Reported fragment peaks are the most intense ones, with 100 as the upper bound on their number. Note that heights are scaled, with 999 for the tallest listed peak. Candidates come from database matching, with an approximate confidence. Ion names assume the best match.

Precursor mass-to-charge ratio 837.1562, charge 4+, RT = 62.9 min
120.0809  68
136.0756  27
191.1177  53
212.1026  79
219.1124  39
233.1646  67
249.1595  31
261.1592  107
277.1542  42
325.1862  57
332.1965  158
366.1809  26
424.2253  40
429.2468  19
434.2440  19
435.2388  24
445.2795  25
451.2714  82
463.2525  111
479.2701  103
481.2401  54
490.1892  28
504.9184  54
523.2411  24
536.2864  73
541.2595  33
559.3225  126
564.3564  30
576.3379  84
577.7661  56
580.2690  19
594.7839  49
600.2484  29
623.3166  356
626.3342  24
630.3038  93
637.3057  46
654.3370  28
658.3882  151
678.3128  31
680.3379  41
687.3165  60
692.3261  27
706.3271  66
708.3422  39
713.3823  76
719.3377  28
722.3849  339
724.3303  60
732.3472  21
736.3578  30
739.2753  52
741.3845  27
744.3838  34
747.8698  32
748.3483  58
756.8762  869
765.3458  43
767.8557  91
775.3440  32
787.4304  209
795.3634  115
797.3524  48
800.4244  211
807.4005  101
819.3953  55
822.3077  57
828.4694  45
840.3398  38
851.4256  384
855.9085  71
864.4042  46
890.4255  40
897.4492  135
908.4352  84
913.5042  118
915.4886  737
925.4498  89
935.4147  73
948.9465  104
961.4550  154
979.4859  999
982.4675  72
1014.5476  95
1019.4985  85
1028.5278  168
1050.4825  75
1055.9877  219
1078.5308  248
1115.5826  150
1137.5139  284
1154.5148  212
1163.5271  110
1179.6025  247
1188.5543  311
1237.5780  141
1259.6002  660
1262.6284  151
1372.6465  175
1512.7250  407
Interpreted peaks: immonium F = 120.0809; immonium Y = 136.0756; a2 = 191.1177; b2 = 219.1124; int(PNI) = 325.1862; y5 = 463.2525; y15^3 = 504.9184; int(PNISE) = 541.2595; y6 = 576.3379; y11^2 = 594.7839; y12^2 = 630.3038; y14^2 = 708.3422; y7 = 713.3823; y15-H2O^2 = 747.8698; y15-NH3^2 = 748.3483; y15^2 = 756.8762; y8 = 800.4244; y16^2 = 807.4005; y30^4 = 819.3953; y17-NH3^2 = 855.9085; y17^2 = 864.4042; y9 = 913.5042; y10 = 1028.5278; y20^2 = 1055.9877; y21^2 = 1137.5139; y11 = 1188.5543; y23^2 = 1237.5780; y12 = 1259.6002; b12 = 1372.6465; y15 = 1512.7250
Likeliest peptide: AFPNISELSLYDVFNTPGVAC[+57.0215]DLSHISTGAK with a sodium ion in place of a proton (+21.982 Da); the site is not settled (very likely)
Protein: Malate dehydrogenase (PPAR00522_LOCUS4260, A0A6U0UL10); Observed mass: 3344.596 Da

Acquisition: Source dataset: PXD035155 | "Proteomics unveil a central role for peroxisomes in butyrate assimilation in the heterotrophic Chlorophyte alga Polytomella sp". Origin (species): Polytomella sp. SAG 198.80. Conditions of this sample: strain: SAG 198.80; material: cells; medium: HBP medium with butyrate (1 gC/L); time: exponential growth phase. Digestion enzyme: trypsin. Source instrument: Q Exactive HF.